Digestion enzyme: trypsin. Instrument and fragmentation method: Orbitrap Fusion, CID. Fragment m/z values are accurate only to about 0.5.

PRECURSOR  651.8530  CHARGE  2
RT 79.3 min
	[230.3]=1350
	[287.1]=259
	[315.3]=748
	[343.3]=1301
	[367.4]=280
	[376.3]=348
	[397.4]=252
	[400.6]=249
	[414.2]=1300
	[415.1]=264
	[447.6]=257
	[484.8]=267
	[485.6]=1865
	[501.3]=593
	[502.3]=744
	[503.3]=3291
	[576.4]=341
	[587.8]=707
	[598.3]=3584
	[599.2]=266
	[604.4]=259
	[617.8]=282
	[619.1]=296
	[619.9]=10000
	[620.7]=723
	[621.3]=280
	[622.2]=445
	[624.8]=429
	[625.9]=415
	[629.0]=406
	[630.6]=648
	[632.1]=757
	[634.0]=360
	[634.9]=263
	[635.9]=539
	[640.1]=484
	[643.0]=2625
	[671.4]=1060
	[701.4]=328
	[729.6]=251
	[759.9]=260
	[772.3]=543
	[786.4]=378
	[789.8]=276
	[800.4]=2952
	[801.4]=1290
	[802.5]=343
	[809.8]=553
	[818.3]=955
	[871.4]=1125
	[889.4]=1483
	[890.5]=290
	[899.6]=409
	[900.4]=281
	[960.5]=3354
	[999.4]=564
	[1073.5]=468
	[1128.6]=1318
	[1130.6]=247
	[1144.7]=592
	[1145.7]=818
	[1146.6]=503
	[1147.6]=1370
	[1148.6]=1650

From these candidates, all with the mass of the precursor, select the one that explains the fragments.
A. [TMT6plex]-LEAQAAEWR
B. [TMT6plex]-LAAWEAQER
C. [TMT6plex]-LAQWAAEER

Answer: B
Match counts for b and y ions: 6 for A, 13 for B and 6 for C.

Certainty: 99%
Interpreted peaks: 287.1 y2-NH3 | 315.3 a1 | 343.3 b1 | 414.2 b2 or y3-H2O | 503.3 y4 | 643.0 parent-H2O^2+ | 671.4 b4 | 800.4 b5 | 801.4 b5 13C | 818.3 y6 | 871.4 b6 | 889.4 y7 | 890.5 y7 13C | 960.5 y8 | 999.4 b7 | 1128.6 b8